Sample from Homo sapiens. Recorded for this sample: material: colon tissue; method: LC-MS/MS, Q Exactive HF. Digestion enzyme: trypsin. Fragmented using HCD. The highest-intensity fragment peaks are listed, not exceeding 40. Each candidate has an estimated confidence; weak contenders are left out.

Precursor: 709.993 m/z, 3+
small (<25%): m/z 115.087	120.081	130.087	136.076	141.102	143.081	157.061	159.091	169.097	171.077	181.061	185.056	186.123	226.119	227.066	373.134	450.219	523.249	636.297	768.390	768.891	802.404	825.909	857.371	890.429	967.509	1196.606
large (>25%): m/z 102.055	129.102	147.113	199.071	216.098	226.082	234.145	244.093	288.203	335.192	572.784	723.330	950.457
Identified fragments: {"y9": 950.457, "a2": 216.098, "b2": 244.093, "y1-H2O": 129.102, "y3": 335.192, "b2-H2O": 226.082, "y6": 723.330, "y1": 147.113, "y2": 234.145, "y4": 450.219, "immonium F": 120.081, "y1-NH3": 130.087, "y5": 636.297, "internal-GK": 186.123, "b2-NH3": 227.066}
Interpretation: N[Deamidated]QQDDGKMFIGGLSWDTSK (confidence 0.75) / NQ[Deamidated]QDDGKMFIGGLSWDTSK (confidence 0.15)
Positional isomers that this scan does not fully resolve.
From protein: Heterogeneous nuclear ribonucleoprotein D-like (HNRNPDL, O14979)
Position in protein: 143-161
Precursor neutral mass: 2126.957 Da